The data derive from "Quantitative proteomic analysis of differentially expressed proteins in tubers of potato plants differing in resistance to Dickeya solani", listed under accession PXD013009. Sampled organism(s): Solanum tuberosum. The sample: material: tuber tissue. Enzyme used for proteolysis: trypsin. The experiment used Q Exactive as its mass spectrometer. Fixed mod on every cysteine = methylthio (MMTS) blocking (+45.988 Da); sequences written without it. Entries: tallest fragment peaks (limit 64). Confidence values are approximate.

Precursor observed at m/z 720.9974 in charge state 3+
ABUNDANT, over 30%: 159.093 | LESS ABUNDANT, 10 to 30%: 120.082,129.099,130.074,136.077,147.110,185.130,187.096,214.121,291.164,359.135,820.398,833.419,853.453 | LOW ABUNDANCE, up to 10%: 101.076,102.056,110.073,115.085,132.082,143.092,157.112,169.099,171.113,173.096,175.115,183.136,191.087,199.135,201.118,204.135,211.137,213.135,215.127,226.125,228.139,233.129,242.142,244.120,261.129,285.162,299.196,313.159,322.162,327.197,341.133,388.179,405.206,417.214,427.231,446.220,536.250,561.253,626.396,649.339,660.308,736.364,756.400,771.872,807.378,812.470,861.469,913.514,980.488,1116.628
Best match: DGWYPPGHGDVFPSLMNSGK (99%)
PTMs: none
Elemental formula: C98H137N25O29S
Monoisotopic mass: 2159.9735 Da
Share of listed intensity explained: 47%
Bonds covered: 11 of 19
Observed mass: 2159.970 Da
Fragment annotation: 110.07 = imm(H), 120.08 = imm(F), 136.08 = imm(Y), 159.09 = imm(W), 204.14 = y2, 291.16 = y3, 359.14 = b3, 388.18 = y4-NH3, 405.21 = y4, 417.21 = y8 2+, 536.25 = y5, 649.34 = y6, 736.36 = y7, 771.87 = y15 2+, 820.40 = y16 2+, 833.42 = y8, 980.49 = y9